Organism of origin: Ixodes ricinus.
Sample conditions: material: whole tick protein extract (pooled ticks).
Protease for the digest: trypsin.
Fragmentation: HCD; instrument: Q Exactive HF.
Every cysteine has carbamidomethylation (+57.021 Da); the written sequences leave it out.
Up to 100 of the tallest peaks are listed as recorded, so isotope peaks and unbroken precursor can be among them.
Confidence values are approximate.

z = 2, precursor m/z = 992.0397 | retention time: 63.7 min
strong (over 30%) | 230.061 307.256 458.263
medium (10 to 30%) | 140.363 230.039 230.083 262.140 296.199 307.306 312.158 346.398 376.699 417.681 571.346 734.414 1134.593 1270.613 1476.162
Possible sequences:
- LSLSTSFLGTELYLPVDK | 0.90
Elemental formula: C92H147N19O29
Theoretical neutral mass: 1982.0612 Da
Share of listed intensity explained: 44%
Organism: Ixodes ricinus
Order taken from the database: L1-L8, G9-L12, P15-V16, D17-K18
Fragment matches: y2 = 262.140, b3-H2O = 296.199, internal PVD = 312.158, y4 = 458.263, y5 = 571.346, y6 = 734.414, y10 = 1134.593